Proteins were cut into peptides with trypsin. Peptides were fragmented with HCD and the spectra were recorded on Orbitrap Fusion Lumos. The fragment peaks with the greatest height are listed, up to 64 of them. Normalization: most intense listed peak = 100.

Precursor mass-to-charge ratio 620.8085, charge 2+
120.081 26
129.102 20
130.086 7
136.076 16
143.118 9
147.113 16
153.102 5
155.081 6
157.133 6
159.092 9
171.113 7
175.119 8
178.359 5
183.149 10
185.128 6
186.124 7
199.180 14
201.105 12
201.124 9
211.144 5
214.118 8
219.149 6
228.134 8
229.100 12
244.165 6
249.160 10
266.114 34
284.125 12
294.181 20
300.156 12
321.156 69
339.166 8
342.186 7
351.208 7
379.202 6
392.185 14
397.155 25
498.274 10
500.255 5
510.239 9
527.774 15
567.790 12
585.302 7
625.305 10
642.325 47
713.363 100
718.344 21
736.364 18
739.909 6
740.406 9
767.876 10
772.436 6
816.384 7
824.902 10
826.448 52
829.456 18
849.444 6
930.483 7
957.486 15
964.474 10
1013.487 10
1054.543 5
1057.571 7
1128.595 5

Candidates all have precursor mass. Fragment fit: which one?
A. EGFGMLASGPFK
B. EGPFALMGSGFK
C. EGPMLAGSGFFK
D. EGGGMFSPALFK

(C)
b and y ions matched: 4 for A, 7 for B, 11 for C and 4 for D.

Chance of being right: 0.99
What each peak is:
  120.081 imm F
  129.102 y1-H2O
  130.086 y1-NH3
  147.113 y1
  155.081 int(GP)
  201.105 int(PM-CO)
  229.100 int(PM)
  266.114 b3-H2O
  284.125 b3
  294.181 y2
  342.186 int(PML)
  397.155 b4-H2O
  498.274 y4
  510.239 b5-H2O
  527.774 y10(2+)
  585.302 y5
  625.305 y6-NH3
  642.325 y6
  713.363 y7
  826.448 y8
  957.486 y9
  1054.543 y10
Another precursor seems to contribute: IADIGPNIIMGK (2+), giving b2 185.128, b3 300.156, y7 772.436, y8 829.456, y10 1057.571